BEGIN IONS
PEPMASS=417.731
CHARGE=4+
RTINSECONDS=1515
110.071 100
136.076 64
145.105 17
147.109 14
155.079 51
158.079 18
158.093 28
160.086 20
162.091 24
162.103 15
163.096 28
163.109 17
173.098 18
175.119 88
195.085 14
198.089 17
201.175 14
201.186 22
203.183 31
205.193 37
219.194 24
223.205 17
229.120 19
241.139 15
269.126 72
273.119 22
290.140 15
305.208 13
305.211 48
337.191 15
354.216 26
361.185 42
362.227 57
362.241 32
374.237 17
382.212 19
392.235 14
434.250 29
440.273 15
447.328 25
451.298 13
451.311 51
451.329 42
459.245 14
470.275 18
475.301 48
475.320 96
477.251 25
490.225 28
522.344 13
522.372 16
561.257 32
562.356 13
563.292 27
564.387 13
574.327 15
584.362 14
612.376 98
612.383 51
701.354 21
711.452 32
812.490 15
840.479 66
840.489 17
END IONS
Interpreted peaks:
* 175.119 = y1 +R
* 290.140 = y2 +D
* 361.185 = y3 +A
* 490.225 = y4 +E
* 561.257 = y5 +A
* 362.241 = b1 +[+304.2054]-G
* 475.320 = b2 +I
* 612.376 = b3 +H
* 711.452 = b4 +V
* 840.489 = b5 +E
* 470.275 = b6++ +V
* 158.093 = y1-NH3
* 273.119 = y2-NH3
* 447.328 = a2
* 812.490 = a5
* 110.071 = imm H
* 305.211 = whole tag
Proposed peptides:
1) [+304.2054]-GIHVEVPAAEADR	99%
Formula: C65[13C]7H118N21[15N]O23
Calculated mass: 1666.8945 Da
Share of listed intensity explained: 38%
Cleavages seen: 11 of 12
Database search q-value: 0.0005
Protein match: Electron transfer flavoprotein subunit beta (Etfb, M3VZA6)
Neutral mass: 1666.895 Da
Stretches of unproven order: P7-A8

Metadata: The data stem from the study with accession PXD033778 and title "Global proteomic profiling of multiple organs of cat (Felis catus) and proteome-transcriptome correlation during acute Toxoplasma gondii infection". organism=Felis catus. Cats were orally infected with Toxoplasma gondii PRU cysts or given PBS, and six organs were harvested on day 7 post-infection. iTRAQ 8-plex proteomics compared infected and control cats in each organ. Conditions of this sample: time: 7 days post-infection. Protease: trypsin. Instrument for these spectra: TripleTOF 5600.